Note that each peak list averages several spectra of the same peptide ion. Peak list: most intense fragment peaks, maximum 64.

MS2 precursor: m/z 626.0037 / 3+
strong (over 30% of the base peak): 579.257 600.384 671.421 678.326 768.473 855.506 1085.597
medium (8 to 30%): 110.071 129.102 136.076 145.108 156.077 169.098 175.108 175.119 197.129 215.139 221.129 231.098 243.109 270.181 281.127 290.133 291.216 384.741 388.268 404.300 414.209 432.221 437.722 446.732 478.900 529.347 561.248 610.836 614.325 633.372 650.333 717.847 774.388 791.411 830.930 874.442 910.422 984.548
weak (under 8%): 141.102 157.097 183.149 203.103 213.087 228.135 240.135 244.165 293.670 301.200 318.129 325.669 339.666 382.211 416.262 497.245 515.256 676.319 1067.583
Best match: (+144.10)-EASM(+15.99)VITESPAALQLR
Assignment confidence: 99%
Other candidates: none in contention
Intensity explained: 66%; Stretches of unproven order: E1-S3, Q14-L15
Ion assignments: 141.10 internal PA-CO | 145.11 tag ion | 169.10 internal PA | 175.12 y1 | 197.13 internal IT-H2O | 203.10 internal TE-CO | 213.09 internal TE-H2O | 215.14 internal IT | 231.10 internal TE | 240.14 internal PAA | 318.13 internal TES | 384.74 y7^2 | 414.21 b3-H2O | 416.26 y3 | 432.22 b3 | 515.26 b4-CH4SO | 529.35 y4 | 561.25 b4-H2O | 579.26 b4 | 600.38 y5 | 614.33 b5-CH4SO | 650.33 a5 | 671.42 y6 | 678.33 b5 | 768.47 y7 | 791.41 b6 | 855.51 y8 | 874.44 b7-H2O | 984.55 y9 | 1067.58 y10-H2O | 1085.60 y10

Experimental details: Source species: Plasmodium falciparum. Method used for fragmentation: HCD.